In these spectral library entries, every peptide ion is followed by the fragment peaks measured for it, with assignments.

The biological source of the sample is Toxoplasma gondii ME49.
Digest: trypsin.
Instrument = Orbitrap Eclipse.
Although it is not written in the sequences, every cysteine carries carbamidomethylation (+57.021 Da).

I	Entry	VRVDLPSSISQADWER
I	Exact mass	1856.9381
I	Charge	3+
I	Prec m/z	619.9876
#MZ|Abund|Annotation
143.118|14.04|
171.113|17.09|
175.119|16.26|y1
216.098|9.63|internal-SQ
249.123|12.51|
304.160|7.60|y2
375.220|6.30|b7-H2O++
393.682|6.26|y6-H2O++
409.731|9.34|
418.733|7.12|b8-H2O++
452.277|6.65|
470.274|26.03|b4
490.243|30.05|y3
534.811|7.33|
583.358|54.39|b5
592.275|8.06|
605.271|26.10|y4
676.307|62.60|y5
691.347|14.64|
749.428|14.90|b7-H2O
767.440|14.56|b7
770.442|6.28|
771.449|10.49|
787.333|14.39|y6-NH3
804.370|31.93|y6
824.469|6.56|
826.483|12.78|a8
836.465|55.62|b8-H2O
854.475|66.16|b8
858.482|7.10|
861.446|9.05|
874.360|8.12|
891.399|100.00|y7
939.564|16.06|a9
954.524|11.65|
955.531|30.52|
962.498|10.11|
967.558|18.08|b9
1004.482|7.84|y8
1178.556|8.23|y10
END
Confidence: 99%

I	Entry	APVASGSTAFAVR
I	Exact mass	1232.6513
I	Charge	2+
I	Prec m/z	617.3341
#MZ|Abund|Annotation
86.096|9.28|
110.071|5.04|
120.081|7.39|imm. F
129.102|10.33|
130.086|5.69|
136.075|4.53|
141.102|18.47|a2
156.076|7.24|
169.097|29.91|b2
169.133|24.48|internal-PV-CO
171.113|6.53|internal-VA
175.118|16.70|y1
181.495|9.11|
185.092|6.55|
189.087|11.85|internal-ST
197.128|11.32|internal-PV
217.082|23.39|
226.118|6.02|
233.131|5.30|
250.156|4.82|b3-H2O
268.165|21.59|b3
330.167|11.13|
339.205|9.28|b4
500.318|20.50|
563.331|9.06|y5
581.816|7.75|y12++
599.326|7.20|
608.836|10.50|
664.376|6.70|y6
670.422|8.36|
738.389|17.03|
751.410|9.01|y7
757.457|26.59|
808.431|35.18|y8
895.463|65.62|y9
904.525|27.20|
948.500|7.07|
966.500|100.00|y10
1017.611|5.74|
1065.566|49.85|y11
END
Confidence: 99%

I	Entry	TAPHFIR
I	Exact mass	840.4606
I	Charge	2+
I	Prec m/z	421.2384
#MZ|Abund|Annotation
74.060|8.30|a1
84.081|11.10|
86.096|24.90|imm. L/I
101.071|14.45|
110.071|29.96|imm. H
129.102|13.73|
130.086|7.60|
136.076|20.61|
145.097|62.99|a2
147.113|11.20|
166.061|20.50|
173.092|11.98|b2
175.119|29.86|y1
196.144|11.16|
197.129|6.79|
207.124|13.79|internal-PH-CO
210.025|25.73|
214.155|6.35|
224.140|6.96|
235.119|63.87|internal-PH
275.172|8.35|
285.136|7.83|internal-HF
286.669|100.00|y4++
288.203|10.35|y2
291.174|7.59|
291.662|11.42|
326.188|6.76|
335.196|57.13|y5++
339.702|6.78|
343.209|9.23|
382.188|7.39|internal-PHF
412.238|8.64|p-H2O++
435.272|73.58|y3
444.283|21.68|
471.268|10.39|
501.268|23.30|
570.337|15.61|
572.331|67.77|y4
600.337|10.08|
669.384|80.52|y5
END
Confidence: 99%